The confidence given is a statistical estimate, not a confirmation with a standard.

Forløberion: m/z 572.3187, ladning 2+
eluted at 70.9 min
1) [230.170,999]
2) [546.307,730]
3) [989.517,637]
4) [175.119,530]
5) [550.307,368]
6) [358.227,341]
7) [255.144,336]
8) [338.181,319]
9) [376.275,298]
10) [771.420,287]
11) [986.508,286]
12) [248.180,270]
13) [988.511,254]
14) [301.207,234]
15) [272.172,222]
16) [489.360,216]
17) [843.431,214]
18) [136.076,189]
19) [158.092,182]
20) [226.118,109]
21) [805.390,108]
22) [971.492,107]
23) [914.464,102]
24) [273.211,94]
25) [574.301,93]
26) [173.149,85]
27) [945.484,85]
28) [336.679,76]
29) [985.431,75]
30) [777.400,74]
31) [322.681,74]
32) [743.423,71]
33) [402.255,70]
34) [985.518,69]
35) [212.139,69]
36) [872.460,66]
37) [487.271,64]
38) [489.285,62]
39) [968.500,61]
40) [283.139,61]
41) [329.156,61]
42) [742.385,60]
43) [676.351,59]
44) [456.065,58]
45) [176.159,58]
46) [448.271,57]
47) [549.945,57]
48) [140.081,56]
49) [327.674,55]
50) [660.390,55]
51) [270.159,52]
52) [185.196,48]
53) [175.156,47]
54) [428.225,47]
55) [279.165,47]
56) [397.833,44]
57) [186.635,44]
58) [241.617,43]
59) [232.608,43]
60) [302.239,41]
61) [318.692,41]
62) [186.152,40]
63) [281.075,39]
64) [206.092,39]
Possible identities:
1. [+229.1629]-ATSGPQTPR (high)
Mods: a TMT 6/10/11-plex tag on the N-terminus | Elemental formula: C45[13C]4H83N14[15N]O16 | Error: -1.6 ppm | Matched intensity: 43% | Bonds covered: 7 of 8 | Protein match: Ras-related protein Rab-44 (RAB44, Q7Z6P3) | Protein positions: 397-405 | Precursor neutral mass: 1142.623 Da | Order not shown by the fragments: P5-Q6
Explained peaks: y1-NH3 at 158.092, y1 at 175.119, whole tag at 230.170, y2-NH3 at 255.144, y2 at 272.172, a1 at 273.211, int. GPQ at 283.139, b1 at 301.207, b2 at 402.255, b3 at 489.285, b4 at 546.307, y7 at 742.385, a6 at 743.423, b6 at 771.420, y8 at 843.431, b7 at 872.460

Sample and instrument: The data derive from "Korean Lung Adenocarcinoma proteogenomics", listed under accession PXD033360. The biological material was derived from Homo sapiens. Sample details: material: lung tissue; clinical group: never-smoker lung adenocarcinoma without EGFR or ALK alteration; extract: tryptic peptides, high-pH reversed-phase fraction, global proteome; fraction: 1. Digested with trypsin. The spectra come from Q Exactive, and fragmentation was by HCD.